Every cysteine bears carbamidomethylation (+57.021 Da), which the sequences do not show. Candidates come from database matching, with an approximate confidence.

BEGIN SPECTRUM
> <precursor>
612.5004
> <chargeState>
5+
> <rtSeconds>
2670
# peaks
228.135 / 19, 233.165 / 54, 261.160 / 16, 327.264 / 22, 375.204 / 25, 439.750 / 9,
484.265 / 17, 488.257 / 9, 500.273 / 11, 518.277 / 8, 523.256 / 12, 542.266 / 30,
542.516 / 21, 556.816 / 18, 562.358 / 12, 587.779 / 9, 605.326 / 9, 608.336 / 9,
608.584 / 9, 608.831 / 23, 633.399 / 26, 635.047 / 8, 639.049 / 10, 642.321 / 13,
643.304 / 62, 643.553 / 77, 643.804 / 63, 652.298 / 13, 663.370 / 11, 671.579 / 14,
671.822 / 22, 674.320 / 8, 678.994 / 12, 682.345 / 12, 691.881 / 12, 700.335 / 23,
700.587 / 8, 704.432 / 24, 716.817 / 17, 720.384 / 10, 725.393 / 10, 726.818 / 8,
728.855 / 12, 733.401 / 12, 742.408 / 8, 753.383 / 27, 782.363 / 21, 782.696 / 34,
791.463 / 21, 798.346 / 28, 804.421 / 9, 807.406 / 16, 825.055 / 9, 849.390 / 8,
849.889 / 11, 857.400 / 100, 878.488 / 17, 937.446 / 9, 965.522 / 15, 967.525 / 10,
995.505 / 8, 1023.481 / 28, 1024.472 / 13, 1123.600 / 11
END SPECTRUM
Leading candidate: FLNLPQHERDVIYEEESRHHHSER with an M+1 precursor [90%]
Mods: none; Elemental formula: C132H197N43O42; Theoretical neutral mass: 3056.4601 Da; Share of listed intensity explained: 28%; Backbone bonds with an ion: 10 of 23; From protein: DNA-binding protein SATB2 (SATB2, Q9UPW6); Protein positions: 544-567; Organism: Homo sapiens; Neutral mass: 3057.466 Da (M+1 peak); Order not fixed by the main ion series: F1-L2, H7-I12, S17-R24
Explained peaks:
a2: 233.165
b2: 261.160
b3: 375.204
y8++: 523.256
y9++: 587.779
y10++: 652.298
y11++: 716.817
y18+++: 782.363
y18+++ iso1: 782.696
y12++: 798.346
b13-H2O++: 804.421
y19+++: 825.055
y20+++: 857.400

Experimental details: The sample material stems from Homo sapiens. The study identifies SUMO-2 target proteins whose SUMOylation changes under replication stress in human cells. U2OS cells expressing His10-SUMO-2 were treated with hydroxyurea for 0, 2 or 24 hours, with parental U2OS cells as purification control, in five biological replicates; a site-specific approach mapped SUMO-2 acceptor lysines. The sample: strain: U2OS; treatment: untreated; time: 0 h; extract: His10-SUMO-2 conjugate purification (denaturing). Protease used: trypsin. Precursors were fragmented using HCD.